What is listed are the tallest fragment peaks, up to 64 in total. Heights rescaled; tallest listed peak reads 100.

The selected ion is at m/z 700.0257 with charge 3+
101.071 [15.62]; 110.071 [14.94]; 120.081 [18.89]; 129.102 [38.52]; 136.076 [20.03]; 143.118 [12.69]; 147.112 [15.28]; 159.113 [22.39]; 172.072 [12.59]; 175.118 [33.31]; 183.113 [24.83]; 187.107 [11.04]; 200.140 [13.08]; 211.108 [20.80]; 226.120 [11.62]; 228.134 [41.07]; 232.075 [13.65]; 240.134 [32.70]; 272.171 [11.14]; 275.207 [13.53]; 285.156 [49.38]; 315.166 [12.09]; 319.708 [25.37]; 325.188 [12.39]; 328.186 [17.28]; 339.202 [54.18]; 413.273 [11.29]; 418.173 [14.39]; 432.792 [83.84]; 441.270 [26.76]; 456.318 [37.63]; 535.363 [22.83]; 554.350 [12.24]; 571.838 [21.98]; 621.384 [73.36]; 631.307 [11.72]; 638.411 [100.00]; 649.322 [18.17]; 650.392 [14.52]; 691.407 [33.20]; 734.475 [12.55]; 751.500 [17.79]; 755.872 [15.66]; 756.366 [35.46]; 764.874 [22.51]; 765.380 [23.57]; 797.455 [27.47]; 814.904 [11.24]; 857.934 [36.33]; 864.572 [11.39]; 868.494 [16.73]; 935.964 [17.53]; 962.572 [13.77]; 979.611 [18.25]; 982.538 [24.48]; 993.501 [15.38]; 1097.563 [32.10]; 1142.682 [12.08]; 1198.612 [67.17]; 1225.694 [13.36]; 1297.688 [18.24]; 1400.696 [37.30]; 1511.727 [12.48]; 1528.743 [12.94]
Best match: LNGVSVQCVTDNAFDFLKK 0.99
PTMs: none | Elemental formula: C93H148N24O29S | Theoretical neutral mass: 2097.0565 Da | Error: -0.6 ppm | Intensity explained: 44% | Bonds covered: 15 of 18 | Observed mass: 2097.055 Da | Order not shown by the fragments: L1-N2, S5-V6, F16-L17
Fragment assignments: 101.07 = immonium Q, 120.08 = immonium F, 129.10 = y1-H2O, 147.11 = y1, 200.14 = a2, 211.11 = b2-NH3, 228.13 = b2, 275.21 = y2, 285.16 = b3, 315.17 = internal SVQ, 418.17 = internal SVQC, 535.36 = y4, 650.39 = y5, 755.87 = y13-H2O++, 756.37 = y13-NH3++, 764.87 = y13++, 765.38 = y13++ isotope, 797.46 = y6, 857.93 = y15++, 868.49 = y7, 935.96 = y17++, 982.54 = y8, 1097.56 = y9, 1198.61 = y10, 1297.69 = y11, 1400.70 = y12, 1511.73 = y13-NH3, 1528.74 = y13

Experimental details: The biological source of the sample is Akkermansia muciniphila ATCC BAA-835. Recorded for this sample: strain: MucT (ATCC BAA-835); material: cells; medium: basal medium; treatment: vehicle control; time: 12 h. Digest: trypsin. Setup: Orbitrap Exploris 480, HCD.